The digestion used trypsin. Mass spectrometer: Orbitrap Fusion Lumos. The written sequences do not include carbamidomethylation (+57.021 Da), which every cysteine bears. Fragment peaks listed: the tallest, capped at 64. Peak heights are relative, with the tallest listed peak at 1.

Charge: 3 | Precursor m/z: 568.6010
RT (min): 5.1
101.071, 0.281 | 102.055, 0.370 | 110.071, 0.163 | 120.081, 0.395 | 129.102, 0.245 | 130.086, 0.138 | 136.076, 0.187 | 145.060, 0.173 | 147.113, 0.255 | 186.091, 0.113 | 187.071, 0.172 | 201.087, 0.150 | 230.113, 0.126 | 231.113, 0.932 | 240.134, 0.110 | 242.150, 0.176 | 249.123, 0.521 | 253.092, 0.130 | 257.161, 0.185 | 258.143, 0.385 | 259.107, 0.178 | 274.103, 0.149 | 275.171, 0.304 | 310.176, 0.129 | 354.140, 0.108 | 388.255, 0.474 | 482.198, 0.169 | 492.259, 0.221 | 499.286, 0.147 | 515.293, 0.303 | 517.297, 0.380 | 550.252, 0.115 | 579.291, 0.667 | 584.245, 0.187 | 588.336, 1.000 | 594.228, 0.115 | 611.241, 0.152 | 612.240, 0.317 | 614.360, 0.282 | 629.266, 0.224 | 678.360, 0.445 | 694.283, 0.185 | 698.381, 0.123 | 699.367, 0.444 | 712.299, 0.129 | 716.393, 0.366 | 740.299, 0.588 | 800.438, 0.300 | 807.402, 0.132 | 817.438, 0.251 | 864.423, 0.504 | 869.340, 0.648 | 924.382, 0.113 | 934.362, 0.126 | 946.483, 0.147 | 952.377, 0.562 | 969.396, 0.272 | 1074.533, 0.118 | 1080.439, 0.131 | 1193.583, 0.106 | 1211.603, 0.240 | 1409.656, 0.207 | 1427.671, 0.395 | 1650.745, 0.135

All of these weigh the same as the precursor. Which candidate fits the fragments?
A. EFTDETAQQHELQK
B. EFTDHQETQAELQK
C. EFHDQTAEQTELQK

Best fit: B
b and y ions matched: 6 for A, 11 for B and 6 for C.

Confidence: 0.99
Ion assignments: 147.113 (y1+); 275.171 (y2+); 388.255 (y3+); 517.297 (y4+); 588.336 (y5+); 716.393 (y6+); 817.438 (y7+); 946.483 (y8+); 1074.533 (y9+); 1211.603 (y10+); 1427.671 (y12+); 129.102 (y1-H2O+); 130.086 (y1-NH3+); 257.161 (y2-H2O+); 258.143 (y2-NH3+); 499.286 (y4-H2O+); 698.381 (y6-H2O+); 699.367 (y6-NH3+); 1193.583 (y10-H2O+); 1409.656 (y12-H2O+); 259.107 (b2-H2O+); 612.240 (b5-H2O+); 740.299 (b6-H2O+); 869.340 (b7-H2O+); 102.055 (a1+); 249.123 (a2+); 201.087 (AE internal); 230.113 (TQ internal); 242.150 (LQ internal); 253.092 (DH internal); 354.140 (TDH internal); 482.198 (TDHQ internal); 101.071 (imm(Q)); 110.071 (imm(H)); 120.081 (imm(F))